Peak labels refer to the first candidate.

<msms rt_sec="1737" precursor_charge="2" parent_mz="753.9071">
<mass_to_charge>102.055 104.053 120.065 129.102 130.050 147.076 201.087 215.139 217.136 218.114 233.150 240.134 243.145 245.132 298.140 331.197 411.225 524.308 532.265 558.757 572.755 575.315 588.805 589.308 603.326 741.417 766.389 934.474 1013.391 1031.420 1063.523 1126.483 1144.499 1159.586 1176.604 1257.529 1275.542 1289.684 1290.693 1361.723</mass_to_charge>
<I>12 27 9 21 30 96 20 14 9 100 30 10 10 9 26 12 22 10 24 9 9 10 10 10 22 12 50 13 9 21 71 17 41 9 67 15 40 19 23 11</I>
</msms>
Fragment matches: y(1) +Q 147.08, y(2) +A 218.11, y(3) +I 331.20, y(7) 741.42, b(2) +NK 243.15, b(6) 603.33, b(7) +Y 766.39, b(9) +PA 934.47, b(10) +E 1063.52, b(10)^2 532.27, b(11) +I 1176.60, b(11)^2 588.81, b(12) +I 1289.68, y(1)-17 130.05, y(2)-17 201.09, b(11)-17 1159.59, int PAE 298.14, int PAEI 411.23, int PAEII 524.31, E immonium 102.06, b(11)^2 M+1 589.31, b(12) M+1 1290.69
Peptide: NKFGGVYPAEIIAQ
Estimated probability: 90%
Modifications: none; Intensity explained: 68%; Bonds covered: 8 of 13; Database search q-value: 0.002; Observed mass: 1505.800 Da; Termini: one end was not made by the enzyme; Order taken from the database: N1-K2, F3-V6, P8-A9

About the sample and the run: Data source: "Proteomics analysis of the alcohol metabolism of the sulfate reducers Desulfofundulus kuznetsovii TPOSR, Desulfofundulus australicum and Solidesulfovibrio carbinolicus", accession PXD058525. Conditions of this sample: organism: Desulfofundulus kuznetsovii; strain: TPOSR; material: cells; genotype: wild type; treatment: electron donor: lactate (control); dose: 20 mM; time: mid-exponential phase; setting: 55 °C. Proteins were digested with trypsin. These are HCD spectra acquired on Orbitrap Exploris 480.